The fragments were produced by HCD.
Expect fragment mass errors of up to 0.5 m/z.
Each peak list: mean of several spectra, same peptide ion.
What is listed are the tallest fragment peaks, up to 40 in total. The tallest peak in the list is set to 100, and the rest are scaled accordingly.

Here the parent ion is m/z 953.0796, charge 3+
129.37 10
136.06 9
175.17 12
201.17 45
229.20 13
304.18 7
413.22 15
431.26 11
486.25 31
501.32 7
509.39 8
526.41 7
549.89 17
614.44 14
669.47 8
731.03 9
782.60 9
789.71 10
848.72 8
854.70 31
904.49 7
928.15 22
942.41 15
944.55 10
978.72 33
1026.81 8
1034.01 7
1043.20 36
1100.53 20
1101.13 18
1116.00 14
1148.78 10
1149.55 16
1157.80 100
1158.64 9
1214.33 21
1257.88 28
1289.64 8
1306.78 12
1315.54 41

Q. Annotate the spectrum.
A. 175.17 y1; 304.18 y2; 789.71 y6; 904.49 y7; 782.60 y13++; 854.70 y15++; 928.15 y16++; 978.72 y17++; 1043.20 y18++; 1100.53 y19++; 1157.80 y20++; 1214.33 y21++; 1257.88 y22++; 1315.54 y23++; 229.20 b2; 431.26 b4; 1034.01 y18-H2O++; 413.22 b4-H2O; 526.41 b5-H2O; 201.17 a2; 1148.78 b21++ or y20-H2O++

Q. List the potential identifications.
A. DIDSINDETFGSSELSNEDRAEEER [confident, 99%]

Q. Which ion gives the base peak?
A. m/z 1157.80: y20++, the last 20 residues (NDETFGSSELSNEDRAEEER), charge 2+.